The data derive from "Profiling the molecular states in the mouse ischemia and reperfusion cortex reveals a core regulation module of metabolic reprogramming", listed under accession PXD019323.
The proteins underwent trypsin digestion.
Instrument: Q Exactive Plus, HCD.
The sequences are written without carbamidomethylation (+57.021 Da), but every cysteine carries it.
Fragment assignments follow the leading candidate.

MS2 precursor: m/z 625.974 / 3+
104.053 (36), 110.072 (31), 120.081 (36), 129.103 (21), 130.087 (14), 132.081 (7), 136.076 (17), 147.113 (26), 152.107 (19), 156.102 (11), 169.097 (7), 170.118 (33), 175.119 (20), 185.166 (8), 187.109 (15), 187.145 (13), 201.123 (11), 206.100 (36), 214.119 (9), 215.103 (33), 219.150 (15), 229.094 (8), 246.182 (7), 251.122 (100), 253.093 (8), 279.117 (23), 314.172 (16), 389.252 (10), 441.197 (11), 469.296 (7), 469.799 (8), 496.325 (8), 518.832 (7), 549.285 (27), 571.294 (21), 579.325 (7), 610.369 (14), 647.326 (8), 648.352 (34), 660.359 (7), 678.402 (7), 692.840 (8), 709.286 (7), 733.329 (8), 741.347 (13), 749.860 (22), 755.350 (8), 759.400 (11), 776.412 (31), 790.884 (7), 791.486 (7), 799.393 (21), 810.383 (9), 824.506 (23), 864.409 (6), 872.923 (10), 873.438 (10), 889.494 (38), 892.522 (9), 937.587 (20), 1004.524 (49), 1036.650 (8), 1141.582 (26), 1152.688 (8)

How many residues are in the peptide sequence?
14 residues in total.

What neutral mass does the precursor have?
1874.900 Da, calculated as (m/z − 1.00728) × 3.

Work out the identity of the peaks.
y1 at 175.119, y2 at 389.252, y3 at 549.285, y4 at 648.352, y5 at 776.412, y6 at 889.494, y7 at 1004.524, y8 at 1141.582, y8^2+ at 571.294, y10^2+ at 692.840, y11^2+ at 749.860, y12^2+ at 799.393, y13^2+ at 872.923, b2 at 279.117, y11-17^2+ at 741.347, y12-17^2+ at 790.884, y13-17^2+ at 864.409, a2 at 251.122, internal VN at 214.119, internal NN at 229.094, internal HD at 253.093, imm. M at 104.053, imm. H at 110.072, imm. F at 120.081

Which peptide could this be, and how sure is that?
MFVNNEHDLQVCK(+86.04)R 0.90

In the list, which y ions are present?
y1, y2, y3, y4, y5, y6, y7, y8, y10, y11, y12 and y13.

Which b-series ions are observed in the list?
b2.

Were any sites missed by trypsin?
Count: 0.

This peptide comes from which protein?
AP2-associated protein kinase 1 (Aak1, Q3UHJ0), residues 76 to 89.